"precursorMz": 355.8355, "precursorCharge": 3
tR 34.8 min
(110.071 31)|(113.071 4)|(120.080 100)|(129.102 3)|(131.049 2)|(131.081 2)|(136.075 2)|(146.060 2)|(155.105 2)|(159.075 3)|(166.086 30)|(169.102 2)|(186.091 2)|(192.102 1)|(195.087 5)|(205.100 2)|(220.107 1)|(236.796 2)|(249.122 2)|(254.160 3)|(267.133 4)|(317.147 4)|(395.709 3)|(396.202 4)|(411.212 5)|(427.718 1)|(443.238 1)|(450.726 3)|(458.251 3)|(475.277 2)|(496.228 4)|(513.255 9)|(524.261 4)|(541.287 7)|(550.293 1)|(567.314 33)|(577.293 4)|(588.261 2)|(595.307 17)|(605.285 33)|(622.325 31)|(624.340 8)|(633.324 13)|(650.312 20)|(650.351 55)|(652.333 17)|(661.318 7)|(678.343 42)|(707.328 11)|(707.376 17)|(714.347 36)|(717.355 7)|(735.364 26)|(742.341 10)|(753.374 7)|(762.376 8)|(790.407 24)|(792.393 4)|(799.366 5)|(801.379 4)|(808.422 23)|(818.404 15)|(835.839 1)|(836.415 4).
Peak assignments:
- imm F, 120.080
- b(6)-CH4SO, 678.343
- a(6), 714.347
- b(5), 605.285
- imm H, 110.071
- y(1), 166.086
- b(7)-CH4SO, 735.364
- internal PRFGHG, 652.333
- internal PRFGH, 595.307
- b(6), 742.341
- b(5)-CH4SO, 541.287
- b(7), 799.366
- y(2), 267.133
- b(8)-CH4SO, 836.415
- a(5), 577.293
- internal PRFG, 458.251
- y(8)-H2O²⁺, 450.726
- y(2)-H2O, 249.122
- b(5)-NH3, 588.261
Best match: M(+15.99)PRFGHGTF (very high)
Modified residues: oxidation on M1
Molecular formula: C48H68N14O12S
Calculated mass: 1064.4862 Da
Intensity explained: 51%
Backbone bonds with an ion: 4 of 8
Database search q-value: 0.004
Protein match: Haloacid dehalogenase-like hydrolase domain-containing 5 (HDHD5, Q9BXW7)
Location: 247-255
Observed mass: 1064.485 Da

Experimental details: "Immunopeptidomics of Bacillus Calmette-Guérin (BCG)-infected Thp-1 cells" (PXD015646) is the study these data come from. The experiment did not involve protease digestion of the sample. Instrument used: Orbitrap Fusion Lumos.